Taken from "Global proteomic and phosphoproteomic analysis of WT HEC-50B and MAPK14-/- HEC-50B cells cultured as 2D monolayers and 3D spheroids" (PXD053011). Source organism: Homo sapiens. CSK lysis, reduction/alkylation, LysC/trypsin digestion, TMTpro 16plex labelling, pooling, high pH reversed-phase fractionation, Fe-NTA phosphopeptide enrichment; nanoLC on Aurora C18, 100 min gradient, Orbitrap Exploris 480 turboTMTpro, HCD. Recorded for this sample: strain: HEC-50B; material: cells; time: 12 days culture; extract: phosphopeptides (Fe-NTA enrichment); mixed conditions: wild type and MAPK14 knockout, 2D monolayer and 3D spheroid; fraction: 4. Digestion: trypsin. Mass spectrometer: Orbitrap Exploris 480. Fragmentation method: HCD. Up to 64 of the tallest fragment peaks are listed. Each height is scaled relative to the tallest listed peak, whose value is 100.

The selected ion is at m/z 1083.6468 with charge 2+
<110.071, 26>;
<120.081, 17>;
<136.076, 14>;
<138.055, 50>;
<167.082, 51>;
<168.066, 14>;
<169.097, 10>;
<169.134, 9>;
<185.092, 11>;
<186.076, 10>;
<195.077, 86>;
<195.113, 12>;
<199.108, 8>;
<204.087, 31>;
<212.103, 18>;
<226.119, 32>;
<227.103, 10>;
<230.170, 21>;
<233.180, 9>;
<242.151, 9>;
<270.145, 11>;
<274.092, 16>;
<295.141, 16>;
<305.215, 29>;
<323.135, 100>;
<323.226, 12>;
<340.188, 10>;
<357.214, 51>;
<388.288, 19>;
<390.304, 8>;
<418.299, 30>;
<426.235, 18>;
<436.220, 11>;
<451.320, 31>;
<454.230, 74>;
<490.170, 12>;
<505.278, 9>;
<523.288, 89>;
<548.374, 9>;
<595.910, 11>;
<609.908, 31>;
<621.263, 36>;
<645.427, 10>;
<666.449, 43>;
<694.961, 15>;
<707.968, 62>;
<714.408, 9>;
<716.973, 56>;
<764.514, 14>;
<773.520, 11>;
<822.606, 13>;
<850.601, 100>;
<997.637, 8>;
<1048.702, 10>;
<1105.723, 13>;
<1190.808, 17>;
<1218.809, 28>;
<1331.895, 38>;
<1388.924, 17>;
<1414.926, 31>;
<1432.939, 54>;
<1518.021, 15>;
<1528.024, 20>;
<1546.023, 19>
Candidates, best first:
1. (tmtpro)-IK(tmtpro)PTGLLTIPS(ph)PQI (confidence 0.99)
Formula: C85[13C]14H171N18[15N]4O28P
Error: +3.2 ppm
Share of listed intensity explained: 52%
Bonds covered: 9 of 13
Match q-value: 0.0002
Protein: TBC domain-containing protein kinase-like protein (TBCK, Q8TEA7)
Location: 880-893
Species: Homo sapiens
Measured neutral mass: 2165.279 Da
Stretches of unproven order: P3-T4, P10-S11, P12-I14
Peak identities: {"199.108": "internal-PT", "226.119": "internal-PQ", "242.151": "y2-H2O", "305.215": "cleaved tag", "340.188": "y3-NH3", "357.214": "y3", "390.304": "a1", "418.299": "b1", "426.235": "y4-H3PO4", "490.170": "internal-PS(ph)PQ", "523.288": "y5-H3PO4", "621.263": "y5", "666.449": "b7++", "707.968": "b8-H2O++", "716.973": "b8++", "764.514": "b9-H2O++", "773.520": "b9++", "822.606": "a2", "850.601": "b2", "1048.702": "b4", "1105.723": "b5", "1190.808": "a6", "1218.809": "b6", "1331.895": "b7", "1414.926": "b8-H2O", "1432.939": "b8", "1518.021": "a9", "1528.024": "b9-H2O", "1546.023": "b9"}